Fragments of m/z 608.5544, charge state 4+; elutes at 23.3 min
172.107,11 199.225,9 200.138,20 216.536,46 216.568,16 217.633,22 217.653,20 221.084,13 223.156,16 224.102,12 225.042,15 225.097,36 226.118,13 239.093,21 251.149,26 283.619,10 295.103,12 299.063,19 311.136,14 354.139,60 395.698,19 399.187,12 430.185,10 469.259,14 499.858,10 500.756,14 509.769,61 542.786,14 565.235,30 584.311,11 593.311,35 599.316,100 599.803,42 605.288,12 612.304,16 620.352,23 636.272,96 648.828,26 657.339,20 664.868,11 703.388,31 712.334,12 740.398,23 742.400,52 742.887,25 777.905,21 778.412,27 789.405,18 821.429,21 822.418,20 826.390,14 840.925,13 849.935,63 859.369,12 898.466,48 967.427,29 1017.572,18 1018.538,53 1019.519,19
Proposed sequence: SHEPNAPGSAGIQTSEKPREGPGK [very strong]
Modifications: none; Molecular formula: C101H163N33O37; Monoisotopic mass: 2430.1888 Da; Precursor mass error: -0.1 ppm; Intensity explained: 48%; Bonds covered: 12 of 23; Protein's organism: Mus musculus; Order not fixed by the main ion series: S1-H2, P4-N5, G11-I12, S15-K17, P18-K24
Identified fragments: 599.316 [y18 3+]; 636.272 [b6]; 849.935 [y17 2+]; 354.139 [b3]; 742.400 [y14 2+]; 898.466 [y18 2+]; 225.097 [b2]; 593.311 [y11 2+]; 565.235 [b5]; 778.412 [y15 2+ iso1]; 648.828 [y12-NH3 2+]; 740.398 [y7]; 821.429 [y16 2+]; 777.905 [y15 2+]; 657.339 [y12 2+]; 542.786 [y10 2+]; 226.118 [internal-APG]; 840.925 [y17-H2O 2+]; 859.369 [b9-H2O]; 584.311 [y11-H2O 2+]; 430.185 [b9-H2O 2+]

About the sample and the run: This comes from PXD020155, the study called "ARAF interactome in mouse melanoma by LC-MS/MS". Species: Mus musculus. Sample details: strain: NRAS-mutated mouse melanoma cells; material: cultured melanoma cells; medium: HAM F-12 with 10% fetal bovine serum; extract: anti-ARAF immunoprecipitation, on-bead tryptic digest. Peptides were produced with trypsin as the protease. Mass spectrometer Q Exactive HF-X, fragmentation HCD.